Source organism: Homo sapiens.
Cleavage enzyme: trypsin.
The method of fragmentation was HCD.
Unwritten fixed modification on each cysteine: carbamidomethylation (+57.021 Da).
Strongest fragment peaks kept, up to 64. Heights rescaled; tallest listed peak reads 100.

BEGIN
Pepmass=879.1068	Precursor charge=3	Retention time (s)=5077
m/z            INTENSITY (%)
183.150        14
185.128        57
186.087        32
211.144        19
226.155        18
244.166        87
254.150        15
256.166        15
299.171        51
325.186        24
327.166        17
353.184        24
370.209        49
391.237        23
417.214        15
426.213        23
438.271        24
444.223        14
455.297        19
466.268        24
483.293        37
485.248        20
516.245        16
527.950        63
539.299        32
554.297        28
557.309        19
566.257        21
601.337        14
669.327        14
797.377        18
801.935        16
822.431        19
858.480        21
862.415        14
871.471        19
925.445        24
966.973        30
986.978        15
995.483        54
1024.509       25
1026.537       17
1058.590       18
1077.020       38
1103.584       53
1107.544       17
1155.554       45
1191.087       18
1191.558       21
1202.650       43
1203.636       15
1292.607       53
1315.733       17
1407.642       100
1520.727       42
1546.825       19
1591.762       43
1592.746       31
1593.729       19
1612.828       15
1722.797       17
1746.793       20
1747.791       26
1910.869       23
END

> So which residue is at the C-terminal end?
Lysine (K)

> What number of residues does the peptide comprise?
It contains 23 residues.

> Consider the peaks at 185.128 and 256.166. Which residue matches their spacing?
The residue mass of alanine (A) is 71.037, which matches the gap of 71.038.

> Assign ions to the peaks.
{"244.166": "y2 +PK", "391.237": "y3 +F", "554.297": "y4 +Y", "669.327": "y5 +D", "797.377": "y6 +Q", "925.445": "y7 +Q", "1024.509": "y8 +V", "1155.554": "y9 +M", "1292.607": "y10 +H", "1407.642": "y11 +N[Deamidated]", "1520.727": "y12 +L", "1591.762": "y13 +A", "1722.797": "y14 +M", "966.973": "y16²⁺ +PL", "995.483": "y17²⁺ +G", "1077.020": "y18²⁺ +Y", "185.128": "b2 +AI", "256.166": "b3 +A", "370.209": "b4 +N", "483.293": "b5 +L", "226.155": "y2-H2O", "986.978": "y17-NH3²⁺", "353.184": "b4-NH3", "466.268": "b5-NH3", "1026.537": "b10-H2O", "455.297": "a5", "183.150": "PL-CO internal", "186.087": "AN internal", "211.144": "PL internal", "299.171": "IAN internal"}

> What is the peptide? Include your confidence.
AIANLYGPLMALN[Deamidated]HMVQQDYFPK
Certainty: 0.99
Other candidates: -

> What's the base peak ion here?
The peak at m/z 1407.642 is the ion y11, which here means the last 11 residues (NHMVQQDYFPK), charge 1+.

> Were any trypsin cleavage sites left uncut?
The peptide contains none.

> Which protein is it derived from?
Ran GTPase-activating protein 1 (RANGAP1, P46060), residues 531 to 553.